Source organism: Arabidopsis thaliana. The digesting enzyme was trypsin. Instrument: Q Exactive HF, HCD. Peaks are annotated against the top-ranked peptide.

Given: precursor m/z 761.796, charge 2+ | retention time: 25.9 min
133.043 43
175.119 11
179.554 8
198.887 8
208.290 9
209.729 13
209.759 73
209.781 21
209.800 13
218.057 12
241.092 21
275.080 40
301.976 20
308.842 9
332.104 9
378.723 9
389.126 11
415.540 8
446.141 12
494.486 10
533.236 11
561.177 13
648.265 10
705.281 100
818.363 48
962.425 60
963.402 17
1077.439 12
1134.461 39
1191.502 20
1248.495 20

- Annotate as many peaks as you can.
  175.119 is y1; 533.236 is y4; 648.265 is y5; 705.281 is y6; 818.363 is y7; 962.425 is y9; 1077.439 is y10; 1134.461 is y11; 1191.502 is y12; 1248.495 is y13; 275.080 is b3; 332.104 is b4; 389.126 is b5; 446.141 is b6; 561.177 is b7; 133.043 is Imm-C(cam)

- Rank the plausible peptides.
  1. GGC[Carbamidomethyl]GGGDGSLGDDNER (confident)

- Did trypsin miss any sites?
  No site was missed.

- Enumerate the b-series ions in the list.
  b3, b4, b5, b6 and b7.